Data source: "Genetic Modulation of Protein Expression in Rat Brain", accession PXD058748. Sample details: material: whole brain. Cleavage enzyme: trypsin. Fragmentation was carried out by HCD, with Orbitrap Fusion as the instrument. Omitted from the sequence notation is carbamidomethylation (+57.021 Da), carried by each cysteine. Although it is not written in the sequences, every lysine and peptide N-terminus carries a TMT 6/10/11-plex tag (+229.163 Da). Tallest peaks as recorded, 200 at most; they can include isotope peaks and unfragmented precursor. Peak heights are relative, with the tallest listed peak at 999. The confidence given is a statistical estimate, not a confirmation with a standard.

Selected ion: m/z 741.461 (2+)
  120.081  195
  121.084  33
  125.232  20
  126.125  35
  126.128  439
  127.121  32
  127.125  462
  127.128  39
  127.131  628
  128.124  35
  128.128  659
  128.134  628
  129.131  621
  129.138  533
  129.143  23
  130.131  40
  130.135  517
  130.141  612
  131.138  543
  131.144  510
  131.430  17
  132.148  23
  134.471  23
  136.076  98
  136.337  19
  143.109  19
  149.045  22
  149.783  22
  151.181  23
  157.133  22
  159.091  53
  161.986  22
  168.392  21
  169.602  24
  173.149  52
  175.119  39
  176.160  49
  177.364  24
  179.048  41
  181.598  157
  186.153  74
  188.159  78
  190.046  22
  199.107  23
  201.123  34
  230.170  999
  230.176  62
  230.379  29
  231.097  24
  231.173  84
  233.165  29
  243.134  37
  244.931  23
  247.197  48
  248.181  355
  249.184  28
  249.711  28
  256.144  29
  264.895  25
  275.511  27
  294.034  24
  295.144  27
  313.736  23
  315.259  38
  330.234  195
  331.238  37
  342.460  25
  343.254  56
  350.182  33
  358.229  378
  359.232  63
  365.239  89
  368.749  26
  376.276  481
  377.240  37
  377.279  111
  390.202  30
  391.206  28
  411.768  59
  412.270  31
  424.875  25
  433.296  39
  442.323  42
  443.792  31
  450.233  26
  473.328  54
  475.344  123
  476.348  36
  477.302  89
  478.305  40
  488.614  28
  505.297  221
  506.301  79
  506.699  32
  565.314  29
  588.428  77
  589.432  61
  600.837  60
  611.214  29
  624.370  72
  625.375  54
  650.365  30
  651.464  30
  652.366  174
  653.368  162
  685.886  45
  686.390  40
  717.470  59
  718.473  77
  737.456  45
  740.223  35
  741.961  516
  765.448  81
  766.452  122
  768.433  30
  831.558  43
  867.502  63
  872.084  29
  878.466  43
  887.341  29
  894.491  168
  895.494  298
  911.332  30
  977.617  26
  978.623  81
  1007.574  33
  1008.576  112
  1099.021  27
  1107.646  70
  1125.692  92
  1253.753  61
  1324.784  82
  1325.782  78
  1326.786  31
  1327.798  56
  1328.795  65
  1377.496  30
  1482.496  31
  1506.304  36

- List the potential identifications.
  1) QFFLELVK (prob. 0.99)

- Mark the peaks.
  120.081 F immonium; 121.084 F immonium isotope; 126.125 tag reporter; 126.128 tag reporter; 127.121 tag reporter; 127.125 tag reporter; 127.128 tag reporter; 127.131 tag reporter; 128.124 tag reporter; 128.128 tag reporter; 128.134 tag reporter; 129.131 tag reporter; 129.138 tag reporter; 129.143 tag reporter; 130.131 tag reporter; 130.135 tag reporter; 130.141 tag reporter; 131.138 tag reporter; 131.144 tag reporter; 132.148 tag reporter isotope; 230.170 cleaved tag; 330.234 a1; 331.238 a1 isotope; 358.229 b1; 359.232 b1 isotope; 376.276 y1; 377.279 y1 isotope; 390.202 int FLE; 475.344 y2; 476.348 y2 isotope; 477.302 a2; 478.305 a2 isotope; 505.297 b2; 506.301 b2 isotope; 588.428 y3; 589.432 y3 isotope; 624.370 a3; 625.375 a3 isotope; 652.366 b3; 717.470 y4; 737.456 a4; 765.448 b4; 894.491 b5; 977.617 y6; 1007.574 b6

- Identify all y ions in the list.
  y1, y2, y3, y4 and y6.

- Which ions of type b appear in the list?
  b1, b2, b3, b4, b5 and b6.